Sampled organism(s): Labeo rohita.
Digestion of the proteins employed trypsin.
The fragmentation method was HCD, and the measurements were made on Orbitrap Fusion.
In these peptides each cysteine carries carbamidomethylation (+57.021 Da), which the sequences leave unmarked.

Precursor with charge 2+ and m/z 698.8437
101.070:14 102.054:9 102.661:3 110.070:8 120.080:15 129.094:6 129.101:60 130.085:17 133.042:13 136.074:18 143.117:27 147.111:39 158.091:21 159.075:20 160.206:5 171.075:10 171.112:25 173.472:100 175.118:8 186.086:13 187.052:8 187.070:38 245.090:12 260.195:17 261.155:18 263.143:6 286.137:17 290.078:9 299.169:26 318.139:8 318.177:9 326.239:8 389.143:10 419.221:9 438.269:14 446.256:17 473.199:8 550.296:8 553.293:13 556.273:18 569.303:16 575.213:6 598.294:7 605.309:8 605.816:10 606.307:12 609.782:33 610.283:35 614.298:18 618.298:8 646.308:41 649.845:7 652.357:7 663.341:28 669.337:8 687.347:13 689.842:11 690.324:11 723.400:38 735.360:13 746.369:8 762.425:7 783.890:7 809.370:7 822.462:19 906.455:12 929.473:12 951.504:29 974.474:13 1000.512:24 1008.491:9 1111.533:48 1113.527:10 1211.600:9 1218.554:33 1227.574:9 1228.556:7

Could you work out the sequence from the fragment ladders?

The precursor m/z of 698.8437 at charge 2+ translates to a neutral mass of 1395.673 Da.

y ladder, starting at 19.018 for water plus a proton, read from the C-terminus:
y1 147.111: +128.093 = K
y3 438.269: +291.158 = a gap that may be K + Y (this step gives no order)
y4 553.293: +115.024 = D
y5 652.357: +99.064 = V
y6 723.400: +71.043 = A
y7 822.462: +99.062 = V
y8 951.504: +129.042 = E
y9 1111.533: +160.029 = C(+57.02)
Last y ion to whole peptide (MH+): 285.15 = a gap that may be E + R, or V + W (this step gives no order)

Beginning at a proton (1.007), read the b ions from the N-terminus:
b(n) 187.070: +186.063 = a gap that may be W, or A + D, or E + G (this step gives no order)
b(n) 286.137: +99.067 = V
b(n) 575.213: +289.076 = a gap that may be C(+57.02) + E (this step gives no order)

That gives {186.063}VCEVAVD{291.158}K; these steps do not settle the rest.

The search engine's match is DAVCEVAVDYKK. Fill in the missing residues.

186.063: DA, 186.064 by calculation
291.158: YK, 291.158 by calculation
Calculated mass 1395.670 Da; observed 1395.673 Da.

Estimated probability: 0.99
Explained peaks: imm E at 102.054 | y1-H2O at 129.101 | y1-NH3 at 130.085 | imm C(cam) at 133.042 | imm Y at 136.074 | y1 at 147.111 | a2 at 159.075 | b2 at 187.070 | b3 at 286.137 | internal VCE at 389.143 | y3 at 438.269 | y4 at 553.293 | y9 2+ at 556.273 | b5 at 575.213 | y10 2+ at 605.816 | y5 at 652.357 | precursor-H2O 2+ at 689.842 | precursor-NH3 2+ at 690.324 | y6 at 723.400 | y7 at 822.462 | y8 at 951.504 | y9 at 1111.533